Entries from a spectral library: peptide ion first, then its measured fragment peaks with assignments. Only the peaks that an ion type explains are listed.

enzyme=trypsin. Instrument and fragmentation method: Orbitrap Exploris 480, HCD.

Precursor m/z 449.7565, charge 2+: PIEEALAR
peak 175.120 7 [y1]
peak 183.150 62 [a2]
peak 211.145 14 [b2]
peak 229.130 1 [y2-NH3]
peak 243.135 2 [int IE]
peak 246.157 2 [y2]
peak 330.134 2 [int EEA]
peak 340.188 5 [b3]
peak 342.216 2 [y3-NH3]
peak 359.243 3 [y3]
peak 430.280 11 [y4]
peak 440.750 2 [precursor-H2O^2]
peak 469.230 2 [b4]
peak 541.312 2 [y5-H2O]
peak 559.323 21 [y5]
peak 670.355 7 [y6-H2O]
peak 688.366 100 [y6]
peak 801.451 41 [y7]
Match probability: 0.99